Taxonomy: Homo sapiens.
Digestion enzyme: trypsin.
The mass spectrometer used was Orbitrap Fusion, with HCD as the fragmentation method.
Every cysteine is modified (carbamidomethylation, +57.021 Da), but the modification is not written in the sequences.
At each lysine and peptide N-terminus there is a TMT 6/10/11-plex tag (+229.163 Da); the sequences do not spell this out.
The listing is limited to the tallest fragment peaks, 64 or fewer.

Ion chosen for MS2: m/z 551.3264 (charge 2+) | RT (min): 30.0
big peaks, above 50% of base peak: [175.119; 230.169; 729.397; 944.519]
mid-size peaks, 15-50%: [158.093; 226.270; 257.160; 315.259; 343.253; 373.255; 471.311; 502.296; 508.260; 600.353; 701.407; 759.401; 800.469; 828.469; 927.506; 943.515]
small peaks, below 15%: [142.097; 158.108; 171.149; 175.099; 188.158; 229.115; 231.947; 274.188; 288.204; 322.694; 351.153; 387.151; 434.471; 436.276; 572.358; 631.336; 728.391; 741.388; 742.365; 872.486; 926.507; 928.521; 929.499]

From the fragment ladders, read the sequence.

Since the precursor at m/z 551.3264 has charge 2+, its neutral mass is 1100.638 Da.

Start at 19.018 (water plus a proton) and follow the y series from the C-terminus:
y1 175.119: +156.101 = R
y2 274.188: +99.069 = V
y3 373.255: +99.067 = V
y4 502.296: +129.041 = E
y5 631.336: +129.040 = E
y6 759.401: +128.065 = Q
Gap from the last y ion to MH+: 342.24 = L/I with the terminal +229.16

The b ladder begins at 1.007 (a proton) and is read from the N-terminus:
b1 343.253: +342.246 = L/I with the terminal +229.16
b2 471.311: +128.058 = Q
b3 600.353: +129.042 = E
b4 729.397: +129.044 = E
b5 828.469: +99.072 = V
Last b -> MH+ - H2O (whole peptide): 255.17 = possibly R + V

Answer: the peptide is LQEEVVR, with calculated mass 1100.639 Da. The mass differences alone cannot distinguish L from I.

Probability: 99%
Ion assignments: y1-NH3 = 158.093, y1 = 175.119, tag ion = 230.169, y2-NH3 = 257.160, y2 = 274.188, a1 = 315.259, b1 = 343.253, y3 = 373.255, int(QEE) = 387.151, b2 = 471.311, y4 = 502.296, a3 = 572.358, b3 = 600.353, y5 = 631.336, b4 = 729.397, y6-H2O = 741.388, y6-NH3 = 742.365, y6 = 759.401, a5 = 800.469, b5 = 828.469